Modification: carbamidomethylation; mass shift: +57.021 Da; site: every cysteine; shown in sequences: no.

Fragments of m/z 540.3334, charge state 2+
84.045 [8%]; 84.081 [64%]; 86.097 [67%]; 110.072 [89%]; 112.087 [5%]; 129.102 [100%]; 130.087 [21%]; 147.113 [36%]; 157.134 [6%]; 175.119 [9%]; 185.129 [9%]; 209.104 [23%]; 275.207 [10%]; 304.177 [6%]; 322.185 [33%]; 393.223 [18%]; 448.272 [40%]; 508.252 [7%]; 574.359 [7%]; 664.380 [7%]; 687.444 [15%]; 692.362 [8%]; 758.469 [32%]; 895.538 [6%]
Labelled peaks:
147.113,y1 +K
275.207,y2 +K
574.359,y5 +GEI
687.444,y6 +I
758.469,y7 +A
895.538,y8 +H
448.272,y8^2+
185.129,b2 +LA
322.185,b3 +H
393.223,b4 +A
692.362,b7 +IGE
129.102,y1-H2O
130.087,y1-NH3
304.177,b3-H2O
157.134,a2
664.380,a7
209.104,int. AH
84.045,E-H2O immonium
84.081,K-NH3 immonium
86.097,L/I immonium
110.072,H immonium
Best candidate: LAHAIGEIKK
ID confidence: 0.99
Modifications: none; Calculated mass: 1078.6499 Da; Precursor error: +2.2 ppm; Share of listed intensity explained: 97%; Backbone bonds with an ion: 7 of 9; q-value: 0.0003; Observed mass: 1078.652 Da

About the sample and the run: Sample organism: Dreissena polymorpha. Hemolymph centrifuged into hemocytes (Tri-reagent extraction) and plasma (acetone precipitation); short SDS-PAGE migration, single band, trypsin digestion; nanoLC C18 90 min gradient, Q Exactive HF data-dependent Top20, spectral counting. Proteins were digested with trypsin. Acquired on Q Exactive HF.